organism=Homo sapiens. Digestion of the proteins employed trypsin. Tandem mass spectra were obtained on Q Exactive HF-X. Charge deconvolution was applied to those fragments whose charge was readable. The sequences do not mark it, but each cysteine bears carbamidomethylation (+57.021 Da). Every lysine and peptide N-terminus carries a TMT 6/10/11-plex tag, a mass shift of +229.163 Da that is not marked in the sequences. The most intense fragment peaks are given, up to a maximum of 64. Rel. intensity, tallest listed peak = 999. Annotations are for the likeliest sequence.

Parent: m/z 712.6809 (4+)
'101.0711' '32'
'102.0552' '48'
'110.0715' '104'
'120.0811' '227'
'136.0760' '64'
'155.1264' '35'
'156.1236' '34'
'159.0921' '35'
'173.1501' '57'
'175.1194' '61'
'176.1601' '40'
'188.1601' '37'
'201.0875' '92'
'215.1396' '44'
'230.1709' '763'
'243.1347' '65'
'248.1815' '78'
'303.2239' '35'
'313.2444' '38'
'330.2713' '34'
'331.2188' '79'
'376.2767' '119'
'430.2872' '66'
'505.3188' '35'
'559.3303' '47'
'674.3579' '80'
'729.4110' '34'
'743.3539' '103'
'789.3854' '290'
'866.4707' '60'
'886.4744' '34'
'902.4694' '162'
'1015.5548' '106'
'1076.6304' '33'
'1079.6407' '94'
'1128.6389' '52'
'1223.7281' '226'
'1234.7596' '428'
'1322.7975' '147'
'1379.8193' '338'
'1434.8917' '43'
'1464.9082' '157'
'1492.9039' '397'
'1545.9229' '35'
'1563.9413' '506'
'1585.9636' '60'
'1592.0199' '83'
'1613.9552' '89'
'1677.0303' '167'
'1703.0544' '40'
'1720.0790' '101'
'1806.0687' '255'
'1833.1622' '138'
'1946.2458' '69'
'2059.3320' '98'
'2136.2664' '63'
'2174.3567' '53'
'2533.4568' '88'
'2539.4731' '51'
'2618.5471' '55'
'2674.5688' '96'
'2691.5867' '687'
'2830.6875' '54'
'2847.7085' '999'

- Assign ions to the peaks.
  101.0711	imm Q
102.0552	imm E
120.0811	imm F
230.1709	tag ion
303.2239	a1+
331.2188	b1+
376.2767	y1+
430.2872	b2+
505.3188	y2+
559.3303	b3+
674.3579	b4+
789.3854	b5+
902.4694	b6+
1015.5548	b7+
1128.6389	b8+
1234.7596	y6+
1585.9636	a10+
1592.0199	y7+
1613.9552	b10+
1703.0544	y8-NH3+
1720.0790	y8+
1833.1622	y9+
1946.2458	y10+
2059.3320	y11+
2174.3567	y12+
2847.7085	p+

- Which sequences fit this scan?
  TVEDDLLLQKPFQKEK
Est. probability: 99%

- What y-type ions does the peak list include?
  y1, y2, y6, y7, y8, y9, y10, y11 and y12.

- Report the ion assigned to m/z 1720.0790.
  The peak at m/z 1720.0790 comes from y8+, that is, the last 8 residues (QKPFQKEK), charge 1+.